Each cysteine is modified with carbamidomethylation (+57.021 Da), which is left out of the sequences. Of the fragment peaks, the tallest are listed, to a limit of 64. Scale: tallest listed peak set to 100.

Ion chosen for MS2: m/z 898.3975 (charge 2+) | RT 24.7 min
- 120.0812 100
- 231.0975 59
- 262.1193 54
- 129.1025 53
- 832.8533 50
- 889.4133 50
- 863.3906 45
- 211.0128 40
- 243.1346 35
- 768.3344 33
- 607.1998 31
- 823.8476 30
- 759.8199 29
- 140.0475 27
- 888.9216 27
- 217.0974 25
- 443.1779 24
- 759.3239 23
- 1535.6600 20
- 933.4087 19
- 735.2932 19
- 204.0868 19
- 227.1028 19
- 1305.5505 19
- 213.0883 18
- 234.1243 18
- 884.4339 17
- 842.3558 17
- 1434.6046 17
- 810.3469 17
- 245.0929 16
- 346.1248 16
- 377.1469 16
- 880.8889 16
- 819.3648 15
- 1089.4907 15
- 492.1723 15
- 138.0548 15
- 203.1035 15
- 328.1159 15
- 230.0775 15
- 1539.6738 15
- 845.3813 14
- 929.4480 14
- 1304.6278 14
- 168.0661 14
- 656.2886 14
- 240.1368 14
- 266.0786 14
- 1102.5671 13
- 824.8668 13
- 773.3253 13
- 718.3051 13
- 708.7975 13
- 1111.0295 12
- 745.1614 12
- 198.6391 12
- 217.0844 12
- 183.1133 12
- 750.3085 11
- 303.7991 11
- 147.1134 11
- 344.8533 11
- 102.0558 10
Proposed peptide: FNDDDKKPETDETEI
Assignment confidence: very strong, 99%
Explained intensity: 61%
Backbone bonds with an ion: 12 of 14
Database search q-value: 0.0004
Termini: one end was not made by the enzyme
Peaks accounted for:
imm E: 102.0558
imm F: 120.0812
internal-ET-CO: 203.1035
internal-ET-H2O: 213.0883
internal-TD: 217.0844
internal-PE: 227.1028
internal-ND: 230.0775
internal-ET: 231.0975
a2: 234.1243
y2-H2O: 243.1346
b2-NH3: 245.0929
b2: 262.1193
internal-ETD-H2O: 328.1159
internal-ETD: 346.1248
b3: 377.1469
internal-PETD: 443.1779
b4: 492.1723
b5: 607.1998
b12-H2O++: 708.7975
b6: 735.2932
b13-H2O++: 759.3239
b13-NH3++: 759.8199
b13++: 768.3344
b14-H2O++: 823.8476
y14++: 824.8668
b14++: 832.8533
b7-H2O: 845.3813
b7: 863.3906
y8: 933.4087
b9: 1089.4907
y11: 1304.6278
b11: 1305.5505
b12: 1434.6046
b13: 1535.6600

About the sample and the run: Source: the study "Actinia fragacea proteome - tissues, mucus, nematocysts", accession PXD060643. The sample was taken from Actinia fragacea. Conditions of this sample: extract: SDT buffer protein extract, trypsin digest. The peptides come from proteins digested with trypsin. Mass spectrometer Q Exactive HF, fragmentation HCD.